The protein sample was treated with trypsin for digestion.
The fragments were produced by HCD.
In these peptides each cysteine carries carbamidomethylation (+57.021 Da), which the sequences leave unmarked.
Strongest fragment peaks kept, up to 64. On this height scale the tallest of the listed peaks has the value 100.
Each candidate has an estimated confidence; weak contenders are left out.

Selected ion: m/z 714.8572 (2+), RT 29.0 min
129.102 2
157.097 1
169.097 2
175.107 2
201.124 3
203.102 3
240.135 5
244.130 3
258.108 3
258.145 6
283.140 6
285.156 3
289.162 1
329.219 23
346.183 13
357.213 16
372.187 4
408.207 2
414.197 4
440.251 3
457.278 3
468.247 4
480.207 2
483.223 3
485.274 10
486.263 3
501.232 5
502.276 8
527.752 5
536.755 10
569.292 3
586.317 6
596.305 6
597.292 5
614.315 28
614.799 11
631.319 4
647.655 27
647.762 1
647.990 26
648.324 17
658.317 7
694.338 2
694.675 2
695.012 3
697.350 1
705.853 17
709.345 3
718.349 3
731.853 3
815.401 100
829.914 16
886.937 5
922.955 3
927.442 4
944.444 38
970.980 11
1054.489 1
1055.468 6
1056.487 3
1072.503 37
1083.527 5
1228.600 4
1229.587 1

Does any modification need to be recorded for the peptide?
Yes, the following: deamidation on Q6.

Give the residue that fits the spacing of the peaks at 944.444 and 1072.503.
The difference is 128.059, which corresponds to glutamine (Q), residue mass 128.059.

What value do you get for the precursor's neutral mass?
1427.700 Da; that is (m/z − 1.00728) times 2.

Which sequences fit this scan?
LSGVQQ[+0.9840]PSEGVGGGR - almost certain, 99%

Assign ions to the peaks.
129.102,int. GV-CO
157.097,int. GV
201.124,b2
240.135,b3-H2O
244.130,int. SGV
258.108,int. QQ[+0.9840]
258.145,b3
285.156,int. GVQ
289.162,y3
329.219,a4
346.183,y4
357.213,b4
372.187,int. SGVQ
408.207,y9^2+
414.197,int. GVQQ[+0.9840]
457.278,a5
468.247,b5-NH3
485.274,b5
502.276,y6
527.752,y11-H2O^2+
536.755,y11^2+
586.317,a6
596.305,b6-H2O
597.292,b6-NH3
614.315,b6
614.799,y13^2+
631.319,y7
658.317,y14^2+
694.338,b7-NH3
705.853,parent-H2O^2+
718.349,y8
815.401,y9
927.442,b9
944.444,y10
1054.489,y11-H2O
1055.468,y11-NH3
1072.503,y11
1083.527,b11
1228.600,y13

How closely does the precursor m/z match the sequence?
We calculate m/z 714.8575, so the error is -0.4 ppm.

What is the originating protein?
Conserved oligomeric Golgi complex subunit 4 (COG4, Q9H9E3), residues 10 to 24.

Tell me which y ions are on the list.
y3, y4, y6, y7, y8, y9, y10, y11, y13 and y14.